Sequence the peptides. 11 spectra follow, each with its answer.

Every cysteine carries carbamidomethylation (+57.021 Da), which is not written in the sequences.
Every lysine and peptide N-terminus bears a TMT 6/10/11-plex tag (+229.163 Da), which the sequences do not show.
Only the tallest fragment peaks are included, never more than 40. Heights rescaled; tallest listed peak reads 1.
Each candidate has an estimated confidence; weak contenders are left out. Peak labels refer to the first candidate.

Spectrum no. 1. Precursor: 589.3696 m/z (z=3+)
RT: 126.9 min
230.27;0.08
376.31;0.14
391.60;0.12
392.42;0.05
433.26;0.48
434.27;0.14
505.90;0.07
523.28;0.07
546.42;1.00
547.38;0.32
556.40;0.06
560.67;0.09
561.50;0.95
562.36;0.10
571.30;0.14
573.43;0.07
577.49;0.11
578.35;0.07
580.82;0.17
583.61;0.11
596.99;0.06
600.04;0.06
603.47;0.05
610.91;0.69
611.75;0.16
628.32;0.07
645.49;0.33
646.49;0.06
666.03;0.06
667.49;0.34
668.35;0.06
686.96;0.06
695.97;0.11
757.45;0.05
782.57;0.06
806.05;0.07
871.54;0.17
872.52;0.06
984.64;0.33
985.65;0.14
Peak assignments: {"376.31": "y1", "433.26": "y2", "434.27": "y2 iso1", "546.42": "y3", "547.38": "y3 iso1", "561.50": "b8^2", "583.61": "parent-H2O^3", "610.91": "b9^2", "645.49": "y4", "646.49": "y4 iso1", "667.49": "b10^2", "686.96": "b11-H2O^2", "695.97": "b11^2", "757.45": "b5", "782.57": "y5", "871.54": "b6", "872.52": "b6 iso1", "984.64": "b7", "985.65": "b7 iso1"}
Sequence: VSLVENIHVLGK
Reliability: 99%
Mods: only the fixed ones; Molecular formula: C75[13C]8H142N18[15N]2O21; Calculated monoisotopic mass: 1765.0867 Da; Organism: Homo sapiens

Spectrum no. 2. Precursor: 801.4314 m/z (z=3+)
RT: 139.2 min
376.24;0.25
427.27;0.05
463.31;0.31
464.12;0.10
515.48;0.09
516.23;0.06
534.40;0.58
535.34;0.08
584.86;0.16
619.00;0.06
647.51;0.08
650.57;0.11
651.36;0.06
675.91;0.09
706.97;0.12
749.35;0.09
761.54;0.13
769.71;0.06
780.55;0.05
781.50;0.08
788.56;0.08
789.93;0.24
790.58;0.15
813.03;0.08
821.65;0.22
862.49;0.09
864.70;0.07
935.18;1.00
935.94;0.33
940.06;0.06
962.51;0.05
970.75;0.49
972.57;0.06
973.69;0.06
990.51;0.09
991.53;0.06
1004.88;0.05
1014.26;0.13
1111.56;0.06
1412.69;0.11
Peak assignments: {"376.24": "y1", "463.31": "y2", "464.12": "y2 iso1", "534.40": "y3", "535.34": "y3 iso1", "584.86": "b8^2", "647.51": "y4", "650.57": "b9^2", "706.97": "b10^2", "749.35": "b4", "761.54": "y5", "821.65": "b12^2", "862.49": "y6", "935.18": "b14^2", "970.75": "b15^2", "972.57": "y7-H2O", "990.51": "y7", "991.53": "y7 iso1", "1014.26": "b16^2", "1111.56": "b7", "1412.69": "b10"}
Sequence: NYELSFQGMIQTNIASK
Reliability: 99%
Mods: only the fixed ones; Molecular formula: C101[13C]8H174N24[15N]2O32S; Calculated monoisotopic mass: 2401.2717 Da; Organism: Homo sapiens

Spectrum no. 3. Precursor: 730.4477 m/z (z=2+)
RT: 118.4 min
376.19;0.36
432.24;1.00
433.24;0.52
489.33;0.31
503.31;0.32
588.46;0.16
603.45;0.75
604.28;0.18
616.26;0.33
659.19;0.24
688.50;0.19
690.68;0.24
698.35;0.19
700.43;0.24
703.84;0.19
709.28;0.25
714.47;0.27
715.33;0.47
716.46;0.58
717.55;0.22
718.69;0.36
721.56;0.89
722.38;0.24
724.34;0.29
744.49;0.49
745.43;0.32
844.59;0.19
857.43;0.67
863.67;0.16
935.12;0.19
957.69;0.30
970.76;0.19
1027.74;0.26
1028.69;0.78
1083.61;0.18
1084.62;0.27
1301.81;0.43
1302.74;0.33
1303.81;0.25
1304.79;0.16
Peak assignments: {"376.19": "y1", "432.24": "b2", "503.31": "b3", "588.46": "a4", "603.45": "y4", "604.28": "y4 iso1", "616.26": "b4", "716.46": "y5", "717.55": "y5 iso1", "721.56": "parent-H2O^2", "744.49": "b5", "844.59": "y6", "857.43": "b6", "957.69": "y7", "1027.74": "b8", "1028.69": "y8", "1084.62": "b9"}
Sequence: SDALQLGLGK
Reliability: 99%
Mods: only the fixed ones; Molecular formula: C59[13C]8H116N14[15N]2O19; Calculated monoisotopic mass: 1458.8812 Da; Organism: Homo sapiens

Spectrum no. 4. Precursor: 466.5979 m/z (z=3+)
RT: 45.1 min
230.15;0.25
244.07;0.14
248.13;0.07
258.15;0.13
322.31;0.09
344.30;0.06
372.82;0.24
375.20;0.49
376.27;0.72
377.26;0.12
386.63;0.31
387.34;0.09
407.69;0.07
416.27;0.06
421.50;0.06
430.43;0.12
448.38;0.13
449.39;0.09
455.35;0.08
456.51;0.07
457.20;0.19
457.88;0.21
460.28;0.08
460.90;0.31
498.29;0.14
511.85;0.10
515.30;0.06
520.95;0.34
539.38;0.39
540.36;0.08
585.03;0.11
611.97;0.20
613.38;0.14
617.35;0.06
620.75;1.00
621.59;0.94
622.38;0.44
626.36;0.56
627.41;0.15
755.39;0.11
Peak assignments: {"258.15": "b2^2", "322.31": "b3^2", "376.27": "y1", "377.26": "y1 iso1", "386.63": "b4^2", "430.43": "b5^2", "460.90": "parent-H2O^3", "511.85": "b6^2", "515.30": "b2", "539.38": "y2", "540.36": "y2 iso1", "626.36": "y3", "627.41": "y3 iso1", "755.39": "y4"}
Sequence: REQESYK
Reliability: 99%
Mods: only the fixed ones; Molecular formula: C55[13C]8H102N14[15N]2O19; Calculated monoisotopic mass: 1396.7716 Da; Organism: Homo sapiens

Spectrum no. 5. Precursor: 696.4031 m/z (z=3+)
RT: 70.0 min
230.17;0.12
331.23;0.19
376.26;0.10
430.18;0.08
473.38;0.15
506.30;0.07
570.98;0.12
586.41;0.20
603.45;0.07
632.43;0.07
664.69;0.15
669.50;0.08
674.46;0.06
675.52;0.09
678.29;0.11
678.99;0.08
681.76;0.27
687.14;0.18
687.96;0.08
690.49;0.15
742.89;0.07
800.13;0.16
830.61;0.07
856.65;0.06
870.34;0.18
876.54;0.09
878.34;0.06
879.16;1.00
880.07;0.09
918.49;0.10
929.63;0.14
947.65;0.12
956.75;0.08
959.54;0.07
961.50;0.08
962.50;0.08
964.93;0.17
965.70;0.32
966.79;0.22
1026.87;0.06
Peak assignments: {"331.23": "b1", "376.26": "y1", "506.30": "b5^2", "570.98": "b6^2", "586.41": "y3-NH3 or y11^3", "669.50": "b8-H2O^2", "678.29": "b8^2", "690.49": "parent-H2O^3", "742.89": "b9^2", "800.13": "b10^2", "830.61": "y10^2", "856.65": "b11^2", "879.16": "y11^2", "947.65": "y6"}
Sequence: TPPKEEQSENLK
Reliability: 99%
Mods: only the fixed ones; Molecular formula: C83[13C]12H158N19[15N]3O29; Calculated monoisotopic mass: 2086.1879 Da; Organism: Homo sapiens

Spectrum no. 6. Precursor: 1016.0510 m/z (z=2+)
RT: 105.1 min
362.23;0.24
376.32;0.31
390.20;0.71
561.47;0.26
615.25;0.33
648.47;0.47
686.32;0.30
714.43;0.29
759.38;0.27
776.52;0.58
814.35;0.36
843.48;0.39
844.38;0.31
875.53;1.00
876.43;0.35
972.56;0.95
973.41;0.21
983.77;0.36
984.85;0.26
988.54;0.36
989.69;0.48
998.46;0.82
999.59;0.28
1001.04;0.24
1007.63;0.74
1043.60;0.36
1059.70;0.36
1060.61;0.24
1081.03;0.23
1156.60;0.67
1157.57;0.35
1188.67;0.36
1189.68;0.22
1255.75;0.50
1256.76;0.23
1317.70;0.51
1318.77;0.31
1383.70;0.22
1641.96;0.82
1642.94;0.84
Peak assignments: {"362.23": "a1", "376.32": "y1", "390.20": "b1", "561.47": "y3", "615.25": "b3", "648.47": "y4", "686.32": "a4", "714.43": "b4", "759.38": "y5-NH3", "776.52": "y5", "843.48": "b5", "875.53": "y6", "876.43": "y6 iso1", "972.56": "b6", "973.41": "b6 iso1", "988.54": "y7", "1043.60": "b7", "1059.70": "y8", "1060.61": "y8 iso1", "1156.60": "b8", "1157.57": "b8 iso1", "1188.67": "y9", "1189.68": "y9 iso1", "1255.75": "b9", "1256.76": "b9 iso1", "1317.70": "y10", "1318.77": "y10 iso1", "1383.70": "b10", "1641.96": "y13", "1642.94": "y13 iso1"}
Sequence: CPQVEEAIVQSGQK
Reliability: 99%
Mods: only the fixed ones; Molecular formula: C81[13C]8H149N21[15N]2O28S; Calculated monoisotopic mass: 2030.0872 Da; Organism: Homo sapiens

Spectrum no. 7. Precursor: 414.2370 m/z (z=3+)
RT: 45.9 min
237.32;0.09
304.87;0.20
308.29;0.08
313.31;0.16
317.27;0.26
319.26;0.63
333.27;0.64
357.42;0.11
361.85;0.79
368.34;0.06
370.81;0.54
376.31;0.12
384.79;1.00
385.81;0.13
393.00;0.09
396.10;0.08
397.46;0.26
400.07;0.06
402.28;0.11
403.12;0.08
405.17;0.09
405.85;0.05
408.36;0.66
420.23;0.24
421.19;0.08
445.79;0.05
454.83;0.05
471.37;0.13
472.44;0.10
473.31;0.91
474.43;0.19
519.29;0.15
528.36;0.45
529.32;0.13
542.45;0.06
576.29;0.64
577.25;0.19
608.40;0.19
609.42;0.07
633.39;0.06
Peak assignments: {"333.27": "y3 or b5^2", "357.42": "y7^2", "361.85": "b6^2", "402.28": "b7-H2O^2 or y4-H2O", "408.36": "parent-H2O^3", "420.23": "y4", "421.19": "y4 iso1", "445.79": "b8-H2O^2", "454.83": "b8^2", "471.37": "b3", "519.29": "y5", "528.36": "b4", "529.32": "b4 iso1", "576.29": "y6", "577.25": "y6 iso1"}
Sequence: LAGGHGVSASR
Reliability: 99%
Mods: only the fixed ones; Molecular formula: C49[13C]4H90N17[15N]O16; Calculated monoisotopic mass: 1239.6887 Da; Organism: Homo sapiens

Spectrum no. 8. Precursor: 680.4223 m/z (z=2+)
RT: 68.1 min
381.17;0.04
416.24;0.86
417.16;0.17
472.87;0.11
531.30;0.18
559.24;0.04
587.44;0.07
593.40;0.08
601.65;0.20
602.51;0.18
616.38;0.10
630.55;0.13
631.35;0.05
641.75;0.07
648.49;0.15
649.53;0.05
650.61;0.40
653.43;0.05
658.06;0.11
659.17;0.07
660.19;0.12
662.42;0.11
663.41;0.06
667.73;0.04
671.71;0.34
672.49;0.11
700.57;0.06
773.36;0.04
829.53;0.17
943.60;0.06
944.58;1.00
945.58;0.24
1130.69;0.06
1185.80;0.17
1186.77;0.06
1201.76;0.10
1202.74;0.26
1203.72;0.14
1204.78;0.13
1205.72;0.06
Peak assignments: {"416.24": "y3", "417.16": "y3 iso1", "472.87": "b4^2", "531.30": "y4", "587.44": "b1", "593.40": "b6^2", "660.19": "y5", "671.71": "parent-H2O^2", "700.57": "b2", "773.36": "y6", "829.53": "b3", "944.58": "b4", "945.58": "b4 iso1", "1185.80": "b6", "1186.77": "b6 iso1"}
Sequence: KIEDLQR
Reliability: 95%
Mods: only the fixed ones; Molecular formula: C54[13C]8H108N14[15N]2O17; Calculated monoisotopic mass: 1358.8287 Da; Organism: Homo sapiens

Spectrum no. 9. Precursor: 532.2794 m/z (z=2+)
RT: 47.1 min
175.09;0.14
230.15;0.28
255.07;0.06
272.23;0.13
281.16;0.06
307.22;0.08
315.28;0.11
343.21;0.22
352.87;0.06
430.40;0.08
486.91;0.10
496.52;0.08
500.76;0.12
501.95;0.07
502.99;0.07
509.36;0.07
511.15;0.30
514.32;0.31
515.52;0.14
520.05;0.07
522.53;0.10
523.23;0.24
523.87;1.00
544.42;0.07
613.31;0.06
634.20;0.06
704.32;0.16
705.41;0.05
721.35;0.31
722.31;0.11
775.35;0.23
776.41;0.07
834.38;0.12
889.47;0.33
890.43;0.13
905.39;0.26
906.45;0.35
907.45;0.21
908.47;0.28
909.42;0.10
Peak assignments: {"175.09": "y1", "315.28": "a1", "343.21": "b1", "430.40": "b2", "523.23": "parent-H2O^2", "544.42": "b3", "634.20": "y5", "704.32": "b4", "705.41": "b4 iso1", "721.35": "y6", "722.31": "y6 iso1", "775.35": "b5", "776.41": "b5 iso1", "889.47": "b6", "890.43": "b6 iso1"}
Sequence: LSNCANR
Reliability: 99%
Mods: only the fixed ones; Molecular formula: C39[13C]4H75N14[15N]O14S; Calculated monoisotopic mass: 1062.5443 Da; Organism: Homo sapiens

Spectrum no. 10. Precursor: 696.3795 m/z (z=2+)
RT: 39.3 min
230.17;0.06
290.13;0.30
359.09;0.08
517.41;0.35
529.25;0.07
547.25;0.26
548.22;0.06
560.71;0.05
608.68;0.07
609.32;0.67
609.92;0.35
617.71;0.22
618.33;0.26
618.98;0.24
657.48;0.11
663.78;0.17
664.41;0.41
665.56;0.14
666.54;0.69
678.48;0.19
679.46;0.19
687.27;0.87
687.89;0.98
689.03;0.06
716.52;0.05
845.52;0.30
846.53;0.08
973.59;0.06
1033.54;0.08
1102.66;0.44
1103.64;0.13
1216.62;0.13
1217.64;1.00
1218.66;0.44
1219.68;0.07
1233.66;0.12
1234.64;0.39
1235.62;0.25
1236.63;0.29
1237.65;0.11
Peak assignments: {"290.13": "y2", "359.09": "b1", "517.41": "y6^2", "529.25": "y4-H2O", "547.25": "y4", "548.22": "y4 iso1", "609.32": "b6^2", "687.27": "parent-H2O^2", "716.52": "b2", "845.52": "b3", "846.53": "b3 iso1", "973.59": "b4", "1033.54": "y6", "1102.66": "b5", "1103.64": "b5 iso1", "1217.64": "b6", "1218.66": "b6 iso1"}
Sequence: EKEQEDR
Reliability: 98%
Mods: only the fixed ones; Molecular formula: C52[13C]8H100N14[15N]2O21; Calculated monoisotopic mass: 1390.7458 Da; Organism: Homo sapiens

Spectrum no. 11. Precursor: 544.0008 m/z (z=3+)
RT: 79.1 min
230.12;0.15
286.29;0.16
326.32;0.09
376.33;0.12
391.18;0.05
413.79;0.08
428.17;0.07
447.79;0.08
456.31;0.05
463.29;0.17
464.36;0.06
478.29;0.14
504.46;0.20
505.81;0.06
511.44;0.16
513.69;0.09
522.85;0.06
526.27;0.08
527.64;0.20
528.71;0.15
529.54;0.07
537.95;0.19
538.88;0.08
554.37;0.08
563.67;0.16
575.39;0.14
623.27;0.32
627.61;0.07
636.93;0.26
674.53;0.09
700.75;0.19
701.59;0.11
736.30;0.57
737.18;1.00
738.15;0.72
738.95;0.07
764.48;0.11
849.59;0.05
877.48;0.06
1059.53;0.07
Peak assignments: {"286.29": "b3^2", "376.33": "y1", "391.18": "b5^2", "447.79": "b6^2", "463.29": "y2", "464.36": "y2 iso1", "504.46": "b7^2", "537.95": "parent-H2O^3", "554.37": "b3-NH3", "575.39": "b8-H2O^2", "623.27": "y3", "636.93": "y9^2", "736.30": "y4", "849.59": "y5", "877.48": "b6-NH3", "1059.53": "y7"}
Sequence: QGRPIILCSK
Reliability: 99%
Mods: only the fixed ones; Molecular formula: C66[13C]8H130N18[15N]2O18S; Calculated monoisotopic mass: 1628.9802 Da; Organism: Homo sapiens

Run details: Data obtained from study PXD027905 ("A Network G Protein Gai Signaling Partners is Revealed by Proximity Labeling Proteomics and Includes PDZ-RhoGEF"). Species: Homo sapiens. Digestion enzyme: trypsin. These are CID spectra acquired on Orbitrap Fusion. Expect fragment mass errors of up to 0.5 m/z.